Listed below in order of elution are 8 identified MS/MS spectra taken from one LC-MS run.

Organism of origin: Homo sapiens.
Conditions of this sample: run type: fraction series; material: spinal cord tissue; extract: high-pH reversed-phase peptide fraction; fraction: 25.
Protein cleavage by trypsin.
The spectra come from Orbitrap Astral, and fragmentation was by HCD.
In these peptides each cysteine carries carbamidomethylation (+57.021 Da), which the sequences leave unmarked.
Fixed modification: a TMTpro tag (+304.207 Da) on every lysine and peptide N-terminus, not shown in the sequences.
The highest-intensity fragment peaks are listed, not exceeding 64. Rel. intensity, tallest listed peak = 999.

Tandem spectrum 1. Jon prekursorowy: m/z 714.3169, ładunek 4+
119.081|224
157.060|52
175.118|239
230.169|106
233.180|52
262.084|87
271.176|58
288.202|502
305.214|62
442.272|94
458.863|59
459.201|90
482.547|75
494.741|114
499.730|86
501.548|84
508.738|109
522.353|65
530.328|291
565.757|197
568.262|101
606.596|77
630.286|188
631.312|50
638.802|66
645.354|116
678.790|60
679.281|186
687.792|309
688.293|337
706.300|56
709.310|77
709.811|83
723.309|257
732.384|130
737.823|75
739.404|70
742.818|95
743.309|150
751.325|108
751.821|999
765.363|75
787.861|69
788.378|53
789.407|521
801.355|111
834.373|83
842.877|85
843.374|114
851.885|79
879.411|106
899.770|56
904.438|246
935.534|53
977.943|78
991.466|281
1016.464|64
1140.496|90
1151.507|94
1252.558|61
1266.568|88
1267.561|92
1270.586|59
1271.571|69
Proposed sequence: HYCNHNEDAGVTCSDGSDLELR via the M+1 peak
Match confidence: confident
Also possible: none found
Molecular formula: C109[13C]7H178N34[15N]2O44S2; Theoretical neutral mass: 2852.2415 Da; Explained intensity: 77%; Protein match: Scavenger receptor cysteine-rich type 1 protein M130 (CD163, Q86VB7); Taxon: Homo sapiens
What each peak is:
mz,ion
751.821,b10(2+)
789.407,y7
288.202,y2
688.293,b8(2+)+i
687.792,b8(2+)
530.328,y4
991.466,y9
723.309,b9(2+)
904.438,y8
175.118,y1
565.757,b6(2+)
630.286,b7(2+)
679.281,b8-17(2+)
743.309,b10-17(2+)
732.384,y6
645.354,y5
843.374,b12-17(2+)
801.355,b11(2+)
508.738,b5(2+)
879.411,b4
568.262,b12(3+)
742.818,b10-18(2+)
442.272,b1
1151.507,y10
459.201,b8(3+)+i
262.084,internal TC
499.730,b5-18(2+)
842.877,b12-18(2+)
501.548,b10(3+)
709.811,precursor-17(4+)
851.885,b12(2+)
765.363,b3
482.547,b9(3+)
1016.464,b5
305.214,cleaved tag
678.790,b8-18(2+)
458.863,b8(3+)
271.176,y2-17

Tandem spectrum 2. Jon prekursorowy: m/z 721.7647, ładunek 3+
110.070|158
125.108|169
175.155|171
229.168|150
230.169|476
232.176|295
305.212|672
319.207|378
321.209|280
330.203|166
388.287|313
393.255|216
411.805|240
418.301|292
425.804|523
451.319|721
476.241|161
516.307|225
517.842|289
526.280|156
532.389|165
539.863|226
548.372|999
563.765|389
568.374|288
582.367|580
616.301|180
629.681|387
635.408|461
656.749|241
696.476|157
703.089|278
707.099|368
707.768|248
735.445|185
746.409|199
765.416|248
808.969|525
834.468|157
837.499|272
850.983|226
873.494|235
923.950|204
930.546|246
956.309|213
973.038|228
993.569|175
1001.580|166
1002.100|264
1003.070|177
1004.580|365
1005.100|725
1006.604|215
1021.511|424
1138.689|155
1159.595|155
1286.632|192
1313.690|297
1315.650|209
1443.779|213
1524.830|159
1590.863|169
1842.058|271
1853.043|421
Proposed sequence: LKPSEYTTSPK
Match confidence: confident
Also possible: none found
Molecular formula: C80[13C]21H166N16[15N]6O28; Theoretical neutral mass: 2162.2769 Da; Explained intensity: 29%; Protein match: Choline transporter-like protein 1 (SLC44A1, Q8WWI5); Taxon: Homo sapiens
What each peak is:
mz,ion
548.372,y2
451.319,y1
305.212,cleaved tag
582.367,b5(2+)
425.804,b2(2+)
635.408,y3
1313.690,y9
418.301,b1
517.842,b4(2+)
837.499,y5
873.494,y10(2+)

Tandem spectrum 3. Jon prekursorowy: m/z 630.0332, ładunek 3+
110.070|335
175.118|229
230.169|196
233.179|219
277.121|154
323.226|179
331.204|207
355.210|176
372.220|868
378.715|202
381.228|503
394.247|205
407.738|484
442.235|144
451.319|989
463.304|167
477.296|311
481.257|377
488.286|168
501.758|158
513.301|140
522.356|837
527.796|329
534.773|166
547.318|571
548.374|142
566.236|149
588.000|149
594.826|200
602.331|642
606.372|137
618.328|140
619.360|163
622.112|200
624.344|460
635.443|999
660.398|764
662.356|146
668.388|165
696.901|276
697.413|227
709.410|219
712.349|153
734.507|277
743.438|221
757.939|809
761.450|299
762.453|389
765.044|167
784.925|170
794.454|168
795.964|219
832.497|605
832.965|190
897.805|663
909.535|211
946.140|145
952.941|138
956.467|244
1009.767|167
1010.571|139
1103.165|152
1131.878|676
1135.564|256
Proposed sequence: NQLTAM(+15.99)SSVLAK via the M+1 peak
Match confidence: confident
Also possible: none found
Molecular formula: C69[13C]14H145N17[15N]4O25S; Theoretical neutral mass: 1886.0792 Da; Explained intensity: 31%; Protein match: Eukaryotic translation initiation factor 3 subunit A (EIF3A, Q14152); Taxon: Homo sapiens
What each peak is:
mz,ion
635.443,y3
451.319,y1
522.356,y2
660.398,b3
832.497,b5
547.318,b2
762.453,b4+i
761.450,b4
734.507,y4
1135.564,b8-18
743.438,b4-18

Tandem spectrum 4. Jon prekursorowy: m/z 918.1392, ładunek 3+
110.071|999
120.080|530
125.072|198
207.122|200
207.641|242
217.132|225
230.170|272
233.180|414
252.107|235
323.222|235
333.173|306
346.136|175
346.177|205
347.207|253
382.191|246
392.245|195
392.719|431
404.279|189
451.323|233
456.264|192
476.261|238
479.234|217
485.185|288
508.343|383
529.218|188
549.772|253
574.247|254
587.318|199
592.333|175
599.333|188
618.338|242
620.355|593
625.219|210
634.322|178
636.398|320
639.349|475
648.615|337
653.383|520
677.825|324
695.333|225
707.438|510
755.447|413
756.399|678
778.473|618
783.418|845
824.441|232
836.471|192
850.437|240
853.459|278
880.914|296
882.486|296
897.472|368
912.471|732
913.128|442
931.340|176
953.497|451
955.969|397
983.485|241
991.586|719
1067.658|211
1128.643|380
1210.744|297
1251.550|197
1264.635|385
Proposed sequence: SDIYVCM(+15.99)ISYAHNVAAQGK via the M+1 peak
Match confidence: confident
Also possible: none found
Molecular formula: C108[13C]14H193N27[15N]4O36S2; Theoretical neutral mass: 2750.4017 Da; Explained intensity: 30%; Protein match: Rab GDP dissociation inhibitor alpha (GDI1, P31150); Taxon: Homo sapiens
What each peak is:
mz,ion
110.071,imm. H
783.418,b4
991.586,y7
778.473,y5
620.355,b3
707.438,y4
508.343,y2
1128.643,y8
636.398,y3
882.486,b5
880.914,b12(2+)
451.323,y1
392.245,b1

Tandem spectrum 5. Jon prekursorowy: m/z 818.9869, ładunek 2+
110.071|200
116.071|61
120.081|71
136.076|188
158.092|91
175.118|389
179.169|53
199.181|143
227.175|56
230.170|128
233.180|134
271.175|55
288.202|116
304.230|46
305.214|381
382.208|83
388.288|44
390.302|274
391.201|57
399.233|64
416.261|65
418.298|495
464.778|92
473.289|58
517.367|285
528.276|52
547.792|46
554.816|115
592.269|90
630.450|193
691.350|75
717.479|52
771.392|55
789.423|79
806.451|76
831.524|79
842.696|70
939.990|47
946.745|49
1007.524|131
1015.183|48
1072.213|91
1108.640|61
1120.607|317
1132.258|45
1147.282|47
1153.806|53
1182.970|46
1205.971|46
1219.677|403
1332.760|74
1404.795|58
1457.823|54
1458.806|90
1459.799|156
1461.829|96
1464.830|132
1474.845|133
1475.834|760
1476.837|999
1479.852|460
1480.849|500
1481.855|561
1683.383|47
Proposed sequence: IVLSNNYLQIR
Match confidence: confident
Also possible: none found
Molecular formula: C68[13C]7H126N18[15N]2O20; Theoretical neutral mass: 1635.9633 Da; Explained intensity: 37%; Protein match: Neural cell adhesion molecule 1 (NCAM1, P13591); Taxon: Homo sapiens
What each peak is:
mz,ion
418.298,b1
1219.677,y10
175.118,y1
305.214,cleaved tag
1120.607,y9
517.367,b2
390.302,a1
630.450,b3
136.076,imm. Y
1007.524,y8
288.202,y2
158.092,y1-17
831.524,b5
789.423,y6-17
806.451,y6
416.261,y3
399.233,y3-17
1108.640,b7
271.175,y2-17
717.479,b4

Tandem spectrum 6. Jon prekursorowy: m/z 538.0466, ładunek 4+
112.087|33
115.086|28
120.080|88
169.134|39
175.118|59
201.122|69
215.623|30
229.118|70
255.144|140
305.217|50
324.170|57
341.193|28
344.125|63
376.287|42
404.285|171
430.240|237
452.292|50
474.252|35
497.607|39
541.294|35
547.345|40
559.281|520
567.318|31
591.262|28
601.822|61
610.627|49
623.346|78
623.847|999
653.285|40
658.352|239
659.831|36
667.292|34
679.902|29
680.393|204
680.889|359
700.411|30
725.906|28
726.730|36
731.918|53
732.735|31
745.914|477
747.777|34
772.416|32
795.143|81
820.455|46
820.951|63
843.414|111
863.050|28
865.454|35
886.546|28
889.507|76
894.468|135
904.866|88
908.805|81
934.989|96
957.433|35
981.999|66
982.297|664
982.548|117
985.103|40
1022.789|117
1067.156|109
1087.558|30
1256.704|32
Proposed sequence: VPVFRPMDLMVEASPR via the M+1 peak
Match confidence: confident
Also possible: none found
Molecular formula: C90[13C]7H159N23[15N]2O25S2; Theoretical neutral mass: 2147.1556 Da; Explained intensity: 57%; Protein match: Serine/threonine-protein phosphatase 2A 55 kDa regulatory subunit B alpha isoform (PPP2R2A, P63151); Taxon: Homo sapiens
What each peak is:
mz,ion
623.847,b8(2+)
559.281,y5
745.914,b10(2+)
680.889,b9(2+)+i
658.352,y6
430.240,y4
680.393,b9(2+)
404.285,b1
255.144,y2-17
120.080,imm. F
229.118,internal DL
201.122,internal DL-28
344.125,internal PMD
175.118,y1
452.292,b5(2+)
305.217,cleaved tag
376.287,a1
112.087,imm. R-17
215.623,y4(2+)
886.546,b5-17
341.193,y3-18

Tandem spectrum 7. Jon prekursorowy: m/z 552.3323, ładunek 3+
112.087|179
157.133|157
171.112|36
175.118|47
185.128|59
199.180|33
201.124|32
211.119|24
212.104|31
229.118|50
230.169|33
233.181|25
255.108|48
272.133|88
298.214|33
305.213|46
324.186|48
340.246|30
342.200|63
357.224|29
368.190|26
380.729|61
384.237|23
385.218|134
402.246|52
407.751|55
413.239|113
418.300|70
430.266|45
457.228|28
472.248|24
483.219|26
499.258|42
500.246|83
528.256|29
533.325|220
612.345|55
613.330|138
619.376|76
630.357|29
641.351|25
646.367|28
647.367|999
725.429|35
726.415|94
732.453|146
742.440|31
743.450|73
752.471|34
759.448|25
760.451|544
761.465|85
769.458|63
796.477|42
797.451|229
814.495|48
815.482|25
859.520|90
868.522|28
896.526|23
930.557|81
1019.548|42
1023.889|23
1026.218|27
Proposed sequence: LDNLVAILD(-18.01)INR
Match confidence: fairly confident
Also possible: none found
Molecular formula: C68[13C]7H128N18[15N]2O21; Theoretical neutral mass: 1653.9738 Da; Explained intensity: 62%; Protein match: Transketolase (TKT, P29401); Taxon: Homo sapiens
What each peak is:
mz,ion
647.367,b3
760.451,b4
533.325,b2
112.087,imm. R-17
157.133,internal AI-28
732.453,a4
385.218,y3-17
859.520,b5
272.133,y2-17
930.557,b6
619.376,a3
418.300,b1
185.128,internal AI
612.345,y5
402.246,y3
175.118,y1
305.213,cleaved tag
499.258,y4
171.112,internal VA
725.429,y6
298.214,internal AIL
742.440,b4-18
384.237,y3-18

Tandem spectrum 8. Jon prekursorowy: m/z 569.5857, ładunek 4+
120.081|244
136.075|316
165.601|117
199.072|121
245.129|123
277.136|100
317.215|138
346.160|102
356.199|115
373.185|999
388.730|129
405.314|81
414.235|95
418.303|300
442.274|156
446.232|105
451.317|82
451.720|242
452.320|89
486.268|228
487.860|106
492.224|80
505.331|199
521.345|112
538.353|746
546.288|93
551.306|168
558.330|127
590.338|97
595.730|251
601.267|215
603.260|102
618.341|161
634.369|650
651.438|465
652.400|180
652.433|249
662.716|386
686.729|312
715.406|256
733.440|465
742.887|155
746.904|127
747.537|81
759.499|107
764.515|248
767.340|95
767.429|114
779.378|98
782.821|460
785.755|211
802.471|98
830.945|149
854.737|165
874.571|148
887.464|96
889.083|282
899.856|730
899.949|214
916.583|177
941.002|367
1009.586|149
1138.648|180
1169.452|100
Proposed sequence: LSEVIYEPFQLLSK via the M+1 peak
Match confidence: confident
Also possible: none found
Molecular formula: C95[13C]14H174N18[15N]4O29; Theoretical neutral mass: 2273.3168 Da; Explained intensity: 40%; Protein match: Testis-expressed protein 2 (TEX2, Q8IWB9); Taxon: Homo sapiens
What each peak is:
mz,ion
373.185,internal PFQ
538.353,y2
634.369,b3
651.438,y3
733.440,b4
136.075,imm. Y
418.303,b1
764.515,y4
120.081,imm. F
486.268,internal PFQL
505.331,b2
1138.648,b7
1009.586,b6
874.571,y5-18
317.215,y3-18(2+)
451.317,y1